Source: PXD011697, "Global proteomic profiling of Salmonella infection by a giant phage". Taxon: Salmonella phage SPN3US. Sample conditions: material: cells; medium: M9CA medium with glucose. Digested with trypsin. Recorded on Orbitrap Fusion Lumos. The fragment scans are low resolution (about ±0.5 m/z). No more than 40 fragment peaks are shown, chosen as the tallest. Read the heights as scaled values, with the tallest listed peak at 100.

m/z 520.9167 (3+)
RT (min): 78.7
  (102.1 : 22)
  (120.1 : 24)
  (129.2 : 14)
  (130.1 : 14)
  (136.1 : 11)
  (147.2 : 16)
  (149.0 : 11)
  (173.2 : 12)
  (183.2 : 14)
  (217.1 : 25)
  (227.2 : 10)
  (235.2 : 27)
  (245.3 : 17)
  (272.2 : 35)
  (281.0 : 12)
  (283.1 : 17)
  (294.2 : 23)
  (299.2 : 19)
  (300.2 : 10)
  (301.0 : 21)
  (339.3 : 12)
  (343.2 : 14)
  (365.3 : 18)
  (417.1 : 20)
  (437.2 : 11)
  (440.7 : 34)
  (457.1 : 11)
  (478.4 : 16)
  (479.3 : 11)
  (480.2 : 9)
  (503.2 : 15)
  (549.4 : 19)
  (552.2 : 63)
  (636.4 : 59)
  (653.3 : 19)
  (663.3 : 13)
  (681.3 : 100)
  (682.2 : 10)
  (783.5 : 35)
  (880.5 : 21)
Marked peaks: 147.2 -> y1 | 294.2 -> y2 | 365.3 -> y3 | 183.2 -> y3++ | 478.4 -> y4 | 549.4 -> y5 | 636.4 -> y6 | 783.5 -> y7 | 880.5 -> y8 | 440.7 -> y8++ | 235.2 -> b2 | 437.2 -> b4 | 552.2 -> b5 | 681.3 -> b6 | 129.2 -> y1-H2O | 217.1 -> b2-H2O | 663.3 -> b6-H2O | 136.1 -> a1 | 653.3 -> a6 | 120.1 -> Imm-F | 682.2 -> b6 M+1
Best candidate: (+26)-HASDDEPFSALAFK, probability 80%